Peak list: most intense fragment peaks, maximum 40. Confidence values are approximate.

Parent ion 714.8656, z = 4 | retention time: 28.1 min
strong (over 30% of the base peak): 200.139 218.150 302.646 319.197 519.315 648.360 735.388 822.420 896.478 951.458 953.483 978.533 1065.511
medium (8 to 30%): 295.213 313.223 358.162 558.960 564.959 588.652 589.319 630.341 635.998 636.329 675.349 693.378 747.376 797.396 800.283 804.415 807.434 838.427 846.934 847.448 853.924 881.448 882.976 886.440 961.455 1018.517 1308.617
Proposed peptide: AKLDEIHKLEAHYSGVNESSESLTAK
Match confidence: secure, 99%
Elemental formula: C123H198N34O44 | Monoisotopic mass: 2855.4301 Da | Share of listed intensity explained: 73% | Bonds covered: 15 of 25 | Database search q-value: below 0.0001 | Protein match: Tropomyosin (EmuJ_000787700, A0A068Y6X9) | Position in protein: 66-91 | Neutral mass: 2855.433 Da | Order not shown by the fragments: A1-K2, D4-H7, L9-H12, S14-G15, S22-L23, A25-K26
Fragment ions:
822.42,y8
735.39,y7
200.14,b2
519.32,y5
896.48,b16++
319.20,y3
1065.51,y10
648.36,y6
953.48,b17++
951.46,y9
218.15,y2
564.96,b15+++
846.93,b15++
636.33,b17+++ isotope
961.46,y18++
807.43,b7
358.16,int. LDE
693.38,b12++
636.00,b17+++
1308.62,y13
630.34,y6-H2O
886.44,y24+++
838.43,b15-NH3++
313.22,b3
295.21,b3-H2O
804.42,y8-H2O

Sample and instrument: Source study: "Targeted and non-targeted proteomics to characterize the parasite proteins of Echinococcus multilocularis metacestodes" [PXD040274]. Derived from Echinococcus multilocularis. Experimental condition: material: metacestode vesicle tissue; method: nanoLC C18, Q Exactive, data-dependent label-free. Proteolytic enzyme: trypsin. The technique used to fragment the peptides was HCD.